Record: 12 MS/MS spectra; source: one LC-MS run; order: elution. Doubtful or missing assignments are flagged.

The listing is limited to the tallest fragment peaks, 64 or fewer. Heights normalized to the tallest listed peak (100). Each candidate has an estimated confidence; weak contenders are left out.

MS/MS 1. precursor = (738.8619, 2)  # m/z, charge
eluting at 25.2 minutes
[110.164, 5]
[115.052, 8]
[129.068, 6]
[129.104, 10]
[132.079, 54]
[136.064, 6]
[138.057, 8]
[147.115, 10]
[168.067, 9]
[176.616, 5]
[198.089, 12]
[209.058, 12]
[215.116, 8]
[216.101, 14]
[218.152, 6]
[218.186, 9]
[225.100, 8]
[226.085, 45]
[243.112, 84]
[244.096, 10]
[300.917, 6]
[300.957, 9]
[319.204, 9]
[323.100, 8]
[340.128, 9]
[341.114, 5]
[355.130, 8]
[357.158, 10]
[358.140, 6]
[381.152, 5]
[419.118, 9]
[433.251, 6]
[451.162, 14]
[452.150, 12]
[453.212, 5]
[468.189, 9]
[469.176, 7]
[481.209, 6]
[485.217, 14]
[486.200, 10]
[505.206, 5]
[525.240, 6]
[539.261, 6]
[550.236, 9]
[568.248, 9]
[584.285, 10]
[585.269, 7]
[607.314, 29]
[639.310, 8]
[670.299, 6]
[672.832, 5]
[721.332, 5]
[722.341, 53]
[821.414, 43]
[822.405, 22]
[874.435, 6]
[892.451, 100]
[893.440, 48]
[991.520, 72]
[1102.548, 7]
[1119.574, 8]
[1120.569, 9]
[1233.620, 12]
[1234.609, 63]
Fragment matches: no assignments
Candidate: no confident match

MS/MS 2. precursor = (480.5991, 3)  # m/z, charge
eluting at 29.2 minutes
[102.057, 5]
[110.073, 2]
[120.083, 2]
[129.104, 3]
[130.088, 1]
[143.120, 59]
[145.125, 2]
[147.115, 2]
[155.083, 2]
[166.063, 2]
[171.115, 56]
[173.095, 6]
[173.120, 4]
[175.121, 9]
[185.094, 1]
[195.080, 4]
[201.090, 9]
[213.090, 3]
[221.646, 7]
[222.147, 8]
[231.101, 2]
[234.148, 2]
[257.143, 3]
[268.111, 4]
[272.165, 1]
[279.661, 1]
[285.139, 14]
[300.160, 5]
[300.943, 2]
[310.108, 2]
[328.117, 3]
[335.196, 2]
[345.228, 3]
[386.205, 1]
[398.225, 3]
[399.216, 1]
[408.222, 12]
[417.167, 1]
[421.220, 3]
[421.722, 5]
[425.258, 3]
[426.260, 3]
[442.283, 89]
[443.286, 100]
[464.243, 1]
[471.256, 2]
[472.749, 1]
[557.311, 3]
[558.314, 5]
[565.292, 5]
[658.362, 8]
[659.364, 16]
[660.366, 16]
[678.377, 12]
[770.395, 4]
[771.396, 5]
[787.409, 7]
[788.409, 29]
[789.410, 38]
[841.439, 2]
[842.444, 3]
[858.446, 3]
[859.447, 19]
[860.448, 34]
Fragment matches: no assignments
Candidate: unknown

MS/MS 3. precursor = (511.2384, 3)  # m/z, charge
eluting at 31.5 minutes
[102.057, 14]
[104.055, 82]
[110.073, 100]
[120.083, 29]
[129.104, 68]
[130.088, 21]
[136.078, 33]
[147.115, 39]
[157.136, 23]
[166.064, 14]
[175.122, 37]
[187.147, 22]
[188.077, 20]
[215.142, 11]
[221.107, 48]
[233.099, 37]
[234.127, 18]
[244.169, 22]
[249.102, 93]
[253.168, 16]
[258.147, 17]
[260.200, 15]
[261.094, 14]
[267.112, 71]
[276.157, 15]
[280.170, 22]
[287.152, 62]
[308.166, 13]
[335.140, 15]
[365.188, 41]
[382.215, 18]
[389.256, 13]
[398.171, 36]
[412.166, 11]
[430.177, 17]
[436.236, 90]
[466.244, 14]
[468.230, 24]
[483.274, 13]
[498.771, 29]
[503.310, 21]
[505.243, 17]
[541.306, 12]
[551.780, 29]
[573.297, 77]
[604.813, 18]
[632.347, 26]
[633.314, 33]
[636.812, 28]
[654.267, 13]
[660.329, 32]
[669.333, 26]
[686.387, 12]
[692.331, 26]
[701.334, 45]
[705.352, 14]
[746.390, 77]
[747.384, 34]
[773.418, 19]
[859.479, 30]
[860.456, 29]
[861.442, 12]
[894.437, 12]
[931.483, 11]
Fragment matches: no assignments
Candidate: unassigned

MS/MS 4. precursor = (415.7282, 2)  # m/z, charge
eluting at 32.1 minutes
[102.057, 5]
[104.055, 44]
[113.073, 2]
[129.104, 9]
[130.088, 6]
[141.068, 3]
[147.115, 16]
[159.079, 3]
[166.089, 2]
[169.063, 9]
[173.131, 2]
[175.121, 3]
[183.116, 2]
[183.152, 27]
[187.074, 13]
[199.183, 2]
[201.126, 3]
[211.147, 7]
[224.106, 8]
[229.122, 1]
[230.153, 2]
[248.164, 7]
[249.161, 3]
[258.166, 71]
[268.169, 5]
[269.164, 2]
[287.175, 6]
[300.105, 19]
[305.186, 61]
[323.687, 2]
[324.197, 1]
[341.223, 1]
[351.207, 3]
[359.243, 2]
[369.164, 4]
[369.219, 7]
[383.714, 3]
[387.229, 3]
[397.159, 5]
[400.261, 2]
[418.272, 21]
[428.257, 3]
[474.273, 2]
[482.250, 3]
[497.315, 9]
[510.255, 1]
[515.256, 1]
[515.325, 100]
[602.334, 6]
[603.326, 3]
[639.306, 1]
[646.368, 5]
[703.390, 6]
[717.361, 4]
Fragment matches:
- 175.121: y1+
- 474.273: y4+
- 602.334: y6+
- 717.361: y7+
- 229.122: b2+
- 201.126: a2+
- 102.057: immonium E
Candidate: IDGAGELR - 0.60 / something else - 0.40

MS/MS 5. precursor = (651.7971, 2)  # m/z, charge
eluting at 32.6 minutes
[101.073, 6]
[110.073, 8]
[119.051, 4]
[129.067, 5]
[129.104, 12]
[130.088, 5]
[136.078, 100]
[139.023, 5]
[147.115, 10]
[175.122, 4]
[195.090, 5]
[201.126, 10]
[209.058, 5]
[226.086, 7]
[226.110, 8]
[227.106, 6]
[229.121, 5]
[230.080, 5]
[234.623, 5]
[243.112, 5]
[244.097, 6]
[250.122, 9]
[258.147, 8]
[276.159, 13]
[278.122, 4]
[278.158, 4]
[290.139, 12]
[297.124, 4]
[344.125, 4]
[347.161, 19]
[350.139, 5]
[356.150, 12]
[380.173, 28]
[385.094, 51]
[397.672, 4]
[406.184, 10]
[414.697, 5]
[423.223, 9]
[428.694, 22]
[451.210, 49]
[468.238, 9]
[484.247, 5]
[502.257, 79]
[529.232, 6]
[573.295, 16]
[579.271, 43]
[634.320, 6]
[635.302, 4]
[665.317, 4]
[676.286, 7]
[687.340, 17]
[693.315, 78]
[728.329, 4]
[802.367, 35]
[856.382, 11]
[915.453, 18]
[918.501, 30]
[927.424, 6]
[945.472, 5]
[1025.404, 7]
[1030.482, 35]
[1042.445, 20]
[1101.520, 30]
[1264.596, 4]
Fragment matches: no assignments
Candidate: none found

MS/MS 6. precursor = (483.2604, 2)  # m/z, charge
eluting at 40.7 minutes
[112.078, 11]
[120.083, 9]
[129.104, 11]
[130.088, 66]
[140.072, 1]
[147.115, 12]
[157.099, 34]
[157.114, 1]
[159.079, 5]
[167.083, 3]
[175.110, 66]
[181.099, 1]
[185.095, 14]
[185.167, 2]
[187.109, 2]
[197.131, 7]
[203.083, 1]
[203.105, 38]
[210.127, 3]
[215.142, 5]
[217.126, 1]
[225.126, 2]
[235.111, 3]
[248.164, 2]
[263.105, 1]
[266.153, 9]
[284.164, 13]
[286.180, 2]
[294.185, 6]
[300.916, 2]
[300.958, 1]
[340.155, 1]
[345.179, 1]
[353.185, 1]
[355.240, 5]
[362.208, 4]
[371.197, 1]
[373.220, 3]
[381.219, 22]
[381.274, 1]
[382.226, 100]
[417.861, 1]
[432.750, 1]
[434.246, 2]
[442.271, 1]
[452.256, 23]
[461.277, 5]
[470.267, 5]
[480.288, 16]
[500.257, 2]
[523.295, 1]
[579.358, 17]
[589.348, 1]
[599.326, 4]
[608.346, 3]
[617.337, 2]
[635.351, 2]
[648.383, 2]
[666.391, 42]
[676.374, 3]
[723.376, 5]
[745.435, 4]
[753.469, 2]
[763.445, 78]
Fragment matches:
- 147.115: y1+
- 248.164: y2+
- 362.208: y3+
- 461.277: y4+
- 608.346: y5+
- 723.376: y6+
- 129.104: y1-H2O+
- 130.088: y1-NH3+
- 345.179: y3-NH3+
- 353.185: y6-H2O++
- 225.126: b2-H2O+
- 340.155: b3-H2O+
- 215.142: a2+
- 120.083: immonium F
Candidate: EIDFVNTK - 0.90
Probable co-eluting peptide: TTPSVVSFK (2+), giving b2+ 203.105, y2+ 294.185, y3+ 381.219, y4+ 480.288, y5+ 579.358, y6+ 666.391, y7+ 763.445

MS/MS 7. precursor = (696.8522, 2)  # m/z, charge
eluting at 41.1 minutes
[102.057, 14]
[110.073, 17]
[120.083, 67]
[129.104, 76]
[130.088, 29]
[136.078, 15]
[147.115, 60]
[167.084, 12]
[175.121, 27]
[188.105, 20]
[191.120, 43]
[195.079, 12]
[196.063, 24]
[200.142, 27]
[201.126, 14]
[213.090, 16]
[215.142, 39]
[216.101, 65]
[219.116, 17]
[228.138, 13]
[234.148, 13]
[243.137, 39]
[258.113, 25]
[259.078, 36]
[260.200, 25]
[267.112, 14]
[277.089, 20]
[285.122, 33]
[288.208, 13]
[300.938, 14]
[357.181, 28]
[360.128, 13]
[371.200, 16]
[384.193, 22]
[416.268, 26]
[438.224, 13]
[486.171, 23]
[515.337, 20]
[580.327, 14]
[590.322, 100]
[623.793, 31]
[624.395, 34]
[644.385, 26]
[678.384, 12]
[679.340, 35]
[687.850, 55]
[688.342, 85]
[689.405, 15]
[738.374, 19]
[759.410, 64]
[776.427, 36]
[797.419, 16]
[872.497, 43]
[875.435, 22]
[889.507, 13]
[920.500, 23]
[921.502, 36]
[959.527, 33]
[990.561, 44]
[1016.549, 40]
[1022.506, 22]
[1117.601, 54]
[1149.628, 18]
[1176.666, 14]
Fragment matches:
- 147.115: y1+
- 260.200: y2+
- 738.374: y6+
- 875.435: y7+
- 438.224: y7++
- 1022.506: y8+
- 258.113: b2+
- 371.200: b3+
- 623.793: b10++
- 129.104: y1-H2O+
- 130.088: y1-NH3+
- 687.850: precursor-H2O++
- 688.342: precursor-NH3++
- 102.057: immonium E
- 110.073: immonium H
- 120.083: immonium F
- 136.078: immonium Y
Candidate: QEIFHYEEGIK - 0.85 / something else - 0.15
Protein match: DNA topoisomerase 4 subunit B (parE, A0AAW8RG15)
Probable co-eluting peptide: NTSVTLSVPGSTTK (2+), giving b2+ 216.101, y6+ 590.322, y8+ 776.427, y9+ 889.507, y10+ 990.561, y12+ 1176.666

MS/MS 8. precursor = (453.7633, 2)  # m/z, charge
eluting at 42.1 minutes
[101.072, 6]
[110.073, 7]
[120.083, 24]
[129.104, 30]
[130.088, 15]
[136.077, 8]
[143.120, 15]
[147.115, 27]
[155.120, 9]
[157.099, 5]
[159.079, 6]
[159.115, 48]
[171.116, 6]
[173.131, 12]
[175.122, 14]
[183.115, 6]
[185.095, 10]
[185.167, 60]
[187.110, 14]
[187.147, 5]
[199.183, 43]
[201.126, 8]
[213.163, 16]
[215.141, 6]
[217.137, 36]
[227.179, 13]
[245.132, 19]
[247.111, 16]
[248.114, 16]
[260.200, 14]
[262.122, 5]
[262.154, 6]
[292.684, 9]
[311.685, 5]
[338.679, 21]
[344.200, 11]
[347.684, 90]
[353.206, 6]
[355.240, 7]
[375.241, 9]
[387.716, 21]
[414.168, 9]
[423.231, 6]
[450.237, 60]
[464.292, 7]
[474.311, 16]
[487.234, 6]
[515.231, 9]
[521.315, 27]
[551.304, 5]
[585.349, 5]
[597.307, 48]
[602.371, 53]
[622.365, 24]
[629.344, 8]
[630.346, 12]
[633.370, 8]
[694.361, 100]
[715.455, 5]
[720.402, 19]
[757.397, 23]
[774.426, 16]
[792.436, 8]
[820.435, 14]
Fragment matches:
- 175.122: y1+
- 262.154: y2+
- 450.237: y4+
- 597.307: y5+
- 694.361: y6+
- 347.684: y6++
- 213.163: b2+
- 338.679: y6-H2O++
- 185.167: a2+
- 120.083: immonium F
Candidate: VLPFTSSR - 0.75 / something else - 0.25

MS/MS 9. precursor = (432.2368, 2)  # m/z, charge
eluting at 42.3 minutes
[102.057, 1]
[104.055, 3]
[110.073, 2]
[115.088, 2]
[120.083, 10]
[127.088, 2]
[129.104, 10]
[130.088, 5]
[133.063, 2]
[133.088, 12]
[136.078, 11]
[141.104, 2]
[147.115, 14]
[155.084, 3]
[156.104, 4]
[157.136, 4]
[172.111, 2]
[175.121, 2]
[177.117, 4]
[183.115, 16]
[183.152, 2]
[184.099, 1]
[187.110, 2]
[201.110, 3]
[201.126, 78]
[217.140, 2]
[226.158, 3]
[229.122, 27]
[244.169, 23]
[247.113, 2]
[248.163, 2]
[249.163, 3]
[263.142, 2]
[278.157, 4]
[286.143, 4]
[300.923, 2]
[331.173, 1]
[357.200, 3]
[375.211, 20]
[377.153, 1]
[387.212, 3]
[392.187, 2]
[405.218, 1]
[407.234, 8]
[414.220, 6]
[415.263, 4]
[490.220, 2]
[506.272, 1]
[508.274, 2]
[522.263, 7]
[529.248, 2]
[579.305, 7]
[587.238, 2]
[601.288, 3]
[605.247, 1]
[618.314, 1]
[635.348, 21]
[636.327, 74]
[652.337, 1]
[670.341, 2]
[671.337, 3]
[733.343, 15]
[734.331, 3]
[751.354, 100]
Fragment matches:
- 147.115: y1+
- 244.169: y2+
- 407.234: y3+
- 522.263: y4+
- 635.348: y5+
- 229.122: b2+
- 129.104: y1-H2O+
- 130.088: y1-NH3+
- 226.158: y2-H2O+
- 201.126: a2+
- 392.187: internal IDY
- 136.078: immonium Y
Candidate: DIIDYPK - 0.90
Protein match: Glutamate 5-kinase (proB, A0AAW8RA44)
Probable co-eluting peptide: IDGFGPMK (2+), giving y2+ 278.157, b3+ 286.143, y3+ 375.211, y5+ 579.305, y6+ 636.327, y7+ 751.354

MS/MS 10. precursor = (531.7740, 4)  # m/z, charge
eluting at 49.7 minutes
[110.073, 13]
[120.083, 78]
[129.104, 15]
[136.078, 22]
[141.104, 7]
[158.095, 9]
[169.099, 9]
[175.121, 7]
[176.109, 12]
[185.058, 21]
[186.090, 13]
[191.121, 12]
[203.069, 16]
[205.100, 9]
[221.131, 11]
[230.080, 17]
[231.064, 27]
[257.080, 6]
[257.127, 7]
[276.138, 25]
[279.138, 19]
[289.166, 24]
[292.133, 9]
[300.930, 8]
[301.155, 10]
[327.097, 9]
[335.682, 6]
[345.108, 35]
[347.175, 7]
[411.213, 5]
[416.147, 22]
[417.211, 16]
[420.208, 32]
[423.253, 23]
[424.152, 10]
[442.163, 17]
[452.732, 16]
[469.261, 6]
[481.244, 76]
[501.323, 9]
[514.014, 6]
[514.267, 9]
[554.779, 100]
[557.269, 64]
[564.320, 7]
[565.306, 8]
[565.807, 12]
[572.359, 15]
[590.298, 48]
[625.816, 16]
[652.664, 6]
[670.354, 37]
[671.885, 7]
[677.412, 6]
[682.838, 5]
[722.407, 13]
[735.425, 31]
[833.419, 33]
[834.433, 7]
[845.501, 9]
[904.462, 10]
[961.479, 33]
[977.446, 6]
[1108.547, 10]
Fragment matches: no assignments
Candidate: unidentified

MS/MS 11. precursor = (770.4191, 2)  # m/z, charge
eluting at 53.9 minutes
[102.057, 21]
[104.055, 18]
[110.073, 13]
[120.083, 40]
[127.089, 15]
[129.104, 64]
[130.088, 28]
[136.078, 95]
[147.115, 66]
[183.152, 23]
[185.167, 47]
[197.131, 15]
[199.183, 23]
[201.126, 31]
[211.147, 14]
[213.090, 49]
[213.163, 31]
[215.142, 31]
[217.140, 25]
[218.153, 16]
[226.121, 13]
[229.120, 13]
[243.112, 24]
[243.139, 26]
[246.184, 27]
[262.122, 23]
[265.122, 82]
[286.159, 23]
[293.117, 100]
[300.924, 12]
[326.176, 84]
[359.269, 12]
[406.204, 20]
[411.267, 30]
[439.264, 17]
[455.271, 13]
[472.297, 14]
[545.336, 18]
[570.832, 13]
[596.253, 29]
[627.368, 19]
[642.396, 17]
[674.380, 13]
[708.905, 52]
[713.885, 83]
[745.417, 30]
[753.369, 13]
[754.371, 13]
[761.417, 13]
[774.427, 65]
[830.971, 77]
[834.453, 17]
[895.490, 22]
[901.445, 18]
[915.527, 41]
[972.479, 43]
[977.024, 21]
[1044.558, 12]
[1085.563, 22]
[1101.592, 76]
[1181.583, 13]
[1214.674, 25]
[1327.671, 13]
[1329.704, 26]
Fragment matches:
- 147.115: y1+
- 754.371: y6+
- 901.445: y7+
- 972.479: y8+
- 1085.563: y9+
- 1327.671: y11+
- 213.163: b2+
- 455.271: b4+
- 129.104: y1-H2O+
- 130.088: y1-NH3+
- 185.167: a2+
- 761.417: precursor-H2O++
- 102.057: immonium E
- 120.083: immonium F
- 136.078: immonium Y
Candidate: VINQLAFDIYSEK - 0.95
Probable co-eluting peptide: LPDIGEGIAEGEIVK (2+), giving b2+ 211.147, y2+ 246.184, b3+ 326.176, y3+ 359.269, b4+ 439.264, y5+ 545.336, y6+ 674.380, y7+ 745.417, y9+ 915.527, y11+ 1101.592, b12+ 1181.583, y12+ 1214.674, y13+ 1329.704

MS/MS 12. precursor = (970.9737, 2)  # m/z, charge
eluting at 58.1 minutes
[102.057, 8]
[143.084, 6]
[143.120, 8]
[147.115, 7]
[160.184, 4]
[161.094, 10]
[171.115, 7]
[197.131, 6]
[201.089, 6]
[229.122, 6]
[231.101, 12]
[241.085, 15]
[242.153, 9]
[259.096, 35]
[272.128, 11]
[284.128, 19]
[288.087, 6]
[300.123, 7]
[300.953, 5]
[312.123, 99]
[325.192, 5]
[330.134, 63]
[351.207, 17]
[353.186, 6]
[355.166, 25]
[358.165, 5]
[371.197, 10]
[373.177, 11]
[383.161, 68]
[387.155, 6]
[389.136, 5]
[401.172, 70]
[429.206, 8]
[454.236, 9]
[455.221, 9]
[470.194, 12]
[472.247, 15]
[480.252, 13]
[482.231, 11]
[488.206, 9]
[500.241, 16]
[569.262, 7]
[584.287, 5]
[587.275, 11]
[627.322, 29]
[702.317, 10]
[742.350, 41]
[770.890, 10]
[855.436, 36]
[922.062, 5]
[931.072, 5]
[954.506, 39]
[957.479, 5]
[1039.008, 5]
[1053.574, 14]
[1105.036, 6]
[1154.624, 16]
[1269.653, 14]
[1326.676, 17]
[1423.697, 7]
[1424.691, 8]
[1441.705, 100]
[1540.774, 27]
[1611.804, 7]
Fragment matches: no assignments
Candidate: no reliable match

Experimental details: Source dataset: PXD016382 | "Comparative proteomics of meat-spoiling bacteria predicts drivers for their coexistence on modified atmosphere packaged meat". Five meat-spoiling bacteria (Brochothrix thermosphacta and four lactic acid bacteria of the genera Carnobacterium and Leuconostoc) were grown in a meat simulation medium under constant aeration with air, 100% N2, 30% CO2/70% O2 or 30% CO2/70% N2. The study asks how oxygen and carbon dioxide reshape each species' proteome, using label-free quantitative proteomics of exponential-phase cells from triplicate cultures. Sample details: material: bacterial cells; medium: meat simulation medium; time: exponential growth phase. Enzyme used for proteolysis: trypsin. Mass spectrometer Q Exactive HF-X, fragmentation HCD.